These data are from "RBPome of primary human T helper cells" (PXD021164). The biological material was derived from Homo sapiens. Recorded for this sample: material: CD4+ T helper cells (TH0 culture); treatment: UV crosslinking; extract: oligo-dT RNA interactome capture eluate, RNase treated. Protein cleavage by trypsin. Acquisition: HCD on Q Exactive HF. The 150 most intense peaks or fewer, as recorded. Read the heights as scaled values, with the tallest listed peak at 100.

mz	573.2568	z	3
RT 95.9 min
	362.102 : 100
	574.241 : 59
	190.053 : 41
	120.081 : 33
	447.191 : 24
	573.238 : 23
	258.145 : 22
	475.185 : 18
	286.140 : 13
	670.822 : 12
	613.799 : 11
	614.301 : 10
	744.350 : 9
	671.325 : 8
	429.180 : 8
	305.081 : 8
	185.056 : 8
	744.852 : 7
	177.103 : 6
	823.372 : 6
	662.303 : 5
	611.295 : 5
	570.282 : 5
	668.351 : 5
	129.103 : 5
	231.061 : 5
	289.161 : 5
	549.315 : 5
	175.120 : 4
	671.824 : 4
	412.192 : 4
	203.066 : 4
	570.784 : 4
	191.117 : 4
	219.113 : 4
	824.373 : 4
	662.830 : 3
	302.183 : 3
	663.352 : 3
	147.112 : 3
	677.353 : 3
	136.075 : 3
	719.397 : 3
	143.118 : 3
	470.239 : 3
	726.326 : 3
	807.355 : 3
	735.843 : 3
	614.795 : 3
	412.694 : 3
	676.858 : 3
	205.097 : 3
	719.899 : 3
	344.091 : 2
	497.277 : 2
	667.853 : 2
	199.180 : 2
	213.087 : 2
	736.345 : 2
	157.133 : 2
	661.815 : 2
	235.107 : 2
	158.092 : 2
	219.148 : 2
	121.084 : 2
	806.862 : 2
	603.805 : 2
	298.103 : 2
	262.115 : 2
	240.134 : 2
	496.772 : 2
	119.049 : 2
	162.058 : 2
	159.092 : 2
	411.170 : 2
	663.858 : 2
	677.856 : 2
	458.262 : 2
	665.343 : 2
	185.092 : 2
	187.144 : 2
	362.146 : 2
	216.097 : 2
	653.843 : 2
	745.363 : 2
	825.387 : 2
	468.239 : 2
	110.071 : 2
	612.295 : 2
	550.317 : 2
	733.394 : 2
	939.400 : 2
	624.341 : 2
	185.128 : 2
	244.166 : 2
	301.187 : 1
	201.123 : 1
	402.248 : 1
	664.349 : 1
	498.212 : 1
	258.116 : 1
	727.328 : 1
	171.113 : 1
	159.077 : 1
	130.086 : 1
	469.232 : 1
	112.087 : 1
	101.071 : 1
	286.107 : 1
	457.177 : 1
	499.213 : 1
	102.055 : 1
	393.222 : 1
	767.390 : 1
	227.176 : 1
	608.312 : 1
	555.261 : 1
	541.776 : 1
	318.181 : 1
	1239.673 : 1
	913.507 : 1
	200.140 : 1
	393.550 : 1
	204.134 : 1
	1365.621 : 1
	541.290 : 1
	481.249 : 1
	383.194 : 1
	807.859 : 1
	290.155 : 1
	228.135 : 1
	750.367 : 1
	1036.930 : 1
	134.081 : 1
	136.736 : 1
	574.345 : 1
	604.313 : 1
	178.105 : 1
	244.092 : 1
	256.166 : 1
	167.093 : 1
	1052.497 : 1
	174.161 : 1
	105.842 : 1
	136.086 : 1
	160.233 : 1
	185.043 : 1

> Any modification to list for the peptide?
Modifications to report: none.

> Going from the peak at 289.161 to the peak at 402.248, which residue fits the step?
For a gap of 113.087, the match is leucine or isoleucine (L/I), with residue mass 113.084.

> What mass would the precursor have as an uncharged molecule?
Using (m/z − 1.00728) × 3, the mass is 1716.749 Da.

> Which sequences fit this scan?
1. DDFNSGFRDDFLGGR, probability 0.99

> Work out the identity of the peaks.
175.120: y1, 289.161: y3, 402.248: y4, 549.315: y5, 468.239: y8++, 541.776: y9++, 570.282: y10++, 613.799: y11++, 670.822: y12++, 744.350: y13++, 231.061: b2, 939.400: b8, 158.092: y1-NH3, 661.815: y12-H2O++, 662.303: y12-NH3++, 735.843: y13-NH3++, 203.066: a2, 228.135: int(LGG), 318.181: int(FLG), 112.087: immonium R-NH3, 120.081: immonium F, 121.084: immonium F iso1, 550.317: y5 iso1, 570.784: y10++ iso1, 614.301: y11++ iso1, 671.325: y12++ iso1, 671.824: y12++ iso2, 736.345: y13-NH3++ iso1, 744.852: y13++ iso1

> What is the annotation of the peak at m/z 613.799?
The annotation at m/z 613.799 is y11++, which stands for the last 11 residues (SGFRDDFLGGR), charge 2+.